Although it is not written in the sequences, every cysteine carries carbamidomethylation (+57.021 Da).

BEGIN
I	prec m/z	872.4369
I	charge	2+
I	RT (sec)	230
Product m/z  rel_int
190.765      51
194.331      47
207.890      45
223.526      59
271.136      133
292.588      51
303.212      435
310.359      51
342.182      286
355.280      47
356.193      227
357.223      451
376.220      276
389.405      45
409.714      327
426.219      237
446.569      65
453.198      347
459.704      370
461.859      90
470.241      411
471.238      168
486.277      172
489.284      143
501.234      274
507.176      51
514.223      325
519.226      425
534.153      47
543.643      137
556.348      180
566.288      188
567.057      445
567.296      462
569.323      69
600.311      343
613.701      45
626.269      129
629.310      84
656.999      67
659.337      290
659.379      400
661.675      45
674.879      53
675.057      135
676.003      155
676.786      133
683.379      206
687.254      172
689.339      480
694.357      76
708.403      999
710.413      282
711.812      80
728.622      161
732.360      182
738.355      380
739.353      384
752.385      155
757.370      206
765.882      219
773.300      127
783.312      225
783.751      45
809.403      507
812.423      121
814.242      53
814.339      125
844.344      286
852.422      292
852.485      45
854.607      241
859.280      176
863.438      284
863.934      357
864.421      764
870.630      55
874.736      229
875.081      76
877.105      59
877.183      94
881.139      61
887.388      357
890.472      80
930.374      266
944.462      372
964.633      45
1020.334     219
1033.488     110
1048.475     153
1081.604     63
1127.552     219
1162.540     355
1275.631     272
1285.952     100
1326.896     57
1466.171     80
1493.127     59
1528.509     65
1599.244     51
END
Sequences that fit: {"NVGAQLQTDQAEADKR": "almost certain"}
Elemental formula: C70H118N24O28 | Calculated mass: 1742.8547 Da | Share of listed intensity explained: 17% | Backbone bonds with an ion: 8 of 15 | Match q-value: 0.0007 | Residues whose order the peaks leave open: N1-V2, L6-Q7, D9-E12, A13-D14, K15-R16
Peaks accounted for: 303.212 (y2), 470.241 (b5), 863.934 (precursor-NH3²⁺), 600.311 (y5-H2O), 342.182 (b4), 863.438 (precursor-H2O²⁺), 765.882 (y14²⁺), 757.370 (y14-NH3²⁺), 566.288 (b6-NH3), 489.284 (y4), 271.136 (b3), 812.423 (b8), 1033.488 (y9), 629.310 (y11-NH3²⁺), 694.357 (b7-NH3)

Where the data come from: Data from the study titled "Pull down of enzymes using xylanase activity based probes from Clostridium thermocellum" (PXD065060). The analysed material came from Acetivibrio thermocellus DSM 2360. Experimental condition: strain: DSM 2360; material: secretome; medium: MTC medium with cellobiose. Enzyme used for proteolysis: trypsin. Note that the instrument was timsTOF HT.